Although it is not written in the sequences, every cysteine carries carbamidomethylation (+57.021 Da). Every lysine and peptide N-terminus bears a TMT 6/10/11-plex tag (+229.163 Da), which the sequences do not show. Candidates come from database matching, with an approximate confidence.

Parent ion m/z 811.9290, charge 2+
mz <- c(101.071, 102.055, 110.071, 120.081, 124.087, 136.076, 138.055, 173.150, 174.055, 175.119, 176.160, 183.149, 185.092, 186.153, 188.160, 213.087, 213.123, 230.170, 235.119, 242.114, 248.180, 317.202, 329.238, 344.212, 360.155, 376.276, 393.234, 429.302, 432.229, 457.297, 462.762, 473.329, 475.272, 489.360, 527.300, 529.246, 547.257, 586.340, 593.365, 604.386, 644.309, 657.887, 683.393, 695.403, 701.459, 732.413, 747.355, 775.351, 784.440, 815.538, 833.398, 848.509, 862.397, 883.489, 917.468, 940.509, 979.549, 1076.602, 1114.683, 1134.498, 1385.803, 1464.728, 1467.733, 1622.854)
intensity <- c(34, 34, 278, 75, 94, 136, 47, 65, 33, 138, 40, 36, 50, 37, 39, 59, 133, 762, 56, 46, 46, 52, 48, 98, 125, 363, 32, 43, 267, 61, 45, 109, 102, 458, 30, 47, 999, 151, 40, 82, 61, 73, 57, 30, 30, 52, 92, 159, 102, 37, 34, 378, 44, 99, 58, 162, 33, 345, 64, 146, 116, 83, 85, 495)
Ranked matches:
* SDDPMPFDIK: 0.99
Modified residues: only the fixed ones
Calculated mass: 1621.8427 Da
Error: +0.4 ppm
Explained intensity: 61%
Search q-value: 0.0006
Source protein: Carbonyl reductase [NADPH] 3 (CBR3, O75828)
Protein positions: 97-106
Species: Homo sapiens
Measured neutral mass: 1621.843 Da
Labelled peaks: 376.276 y1 | 489.360 y2 | 604.386 y3 | 848.509 y5 | 979.549 y6 | 1076.602 y7 | 317.202 b1 | 432.229 b2 | 547.257 b3 | 644.309 b4 | 775.351 b5 | 1134.498 b8 | 529.246 b3-H2O | 747.355 a5 | 1622.854 p | 185.092 internal-DP-CO | 213.087 internal-DP | 360.155 internal-PFD | 120.081 imm. F | 230.170 tag ion

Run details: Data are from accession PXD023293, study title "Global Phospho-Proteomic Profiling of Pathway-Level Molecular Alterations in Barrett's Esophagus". The sample was prepared from Homo sapiens. Sample conditions: material: esophageal biopsy; multiplexed: Barrett's esophagus, paired adjacent normal and non-Barrett's control biopsies. Digestion of the proteins employed trypsin. Spectrometer: Q Exactive HF-X. Where isotope peaks gave a fragment's charge, it was converted to its singly charged m/z.